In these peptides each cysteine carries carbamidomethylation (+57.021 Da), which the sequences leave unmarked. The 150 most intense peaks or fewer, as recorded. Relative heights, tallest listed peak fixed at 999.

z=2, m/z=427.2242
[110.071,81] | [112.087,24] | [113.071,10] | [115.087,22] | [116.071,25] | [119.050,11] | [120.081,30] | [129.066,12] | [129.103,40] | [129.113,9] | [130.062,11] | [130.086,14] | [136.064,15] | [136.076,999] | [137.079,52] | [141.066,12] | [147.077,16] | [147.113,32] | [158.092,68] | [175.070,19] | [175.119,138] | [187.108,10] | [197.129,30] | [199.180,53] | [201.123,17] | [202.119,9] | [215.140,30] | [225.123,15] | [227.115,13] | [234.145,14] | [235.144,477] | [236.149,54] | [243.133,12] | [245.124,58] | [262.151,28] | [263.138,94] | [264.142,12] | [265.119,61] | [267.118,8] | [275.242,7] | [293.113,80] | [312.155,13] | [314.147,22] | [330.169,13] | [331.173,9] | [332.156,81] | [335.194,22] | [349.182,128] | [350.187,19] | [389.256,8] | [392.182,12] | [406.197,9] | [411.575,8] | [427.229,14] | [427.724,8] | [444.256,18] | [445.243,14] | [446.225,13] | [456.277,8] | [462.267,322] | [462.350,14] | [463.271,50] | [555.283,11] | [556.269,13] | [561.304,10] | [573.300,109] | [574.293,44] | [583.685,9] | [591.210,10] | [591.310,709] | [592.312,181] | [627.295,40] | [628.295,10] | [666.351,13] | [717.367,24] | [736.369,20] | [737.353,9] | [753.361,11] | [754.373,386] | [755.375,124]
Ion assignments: y1+ 175.119, y2+ 262.151, y3+ 349.182, y4+ 462.267, y5+ 591.310, y6+ 754.373, b2+ 263.138, b3+ 392.182, y1-NH3+ 158.092, y3-H2O+ 331.173, y3-NH3+ 332.156, y4-H2O+ 444.256, y4-NH3+ 445.243, y5-H2O+ 573.300, y6-H2O+ 736.369, y6-NH3+ 737.353, b5-H2O+ 574.293, a2+ 235.144, internal-SS-CO 147.077, internal-SS 175.070, internal-LS 201.123, internal-EL-CO 215.140, internal-EL-H2O 225.123, internal-EL 243.133, internal-YE-CO 265.119, internal-YE 293.113, internal-YEL 406.197, immonium R-NH3 112.087, immonium R 129.113, immonium Y 136.076, immonium Y iso1 137.079, a2+ iso1 236.149, b2+ iso1 264.142, y3+ iso1 350.187, y4+ iso1 463.271, y5+ iso1 592.312, y6+ iso1 755.375
Ranking:
1. VYELSSR (99%)
PTMs: none; Monoisotopic mass: 852.4341 Da; Error: -0.3 ppm; Intensity explained: 85%; Bond coverage: 6 of 6; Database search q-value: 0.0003; Protein: IgGFc-binding protein (FCGBP, Q9Y6R7); Protein positions: 5258-5264; Species: Homo sapiens; Neutral mass: 852.434 Da; Cleavage: one end was not made by the enzyme; Order not shown by the fragments: none

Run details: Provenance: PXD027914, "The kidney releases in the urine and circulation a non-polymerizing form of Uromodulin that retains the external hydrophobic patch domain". The sample is from Homo sapiens. Protease for the digest: trypsin. Which fragmentation method? HCD.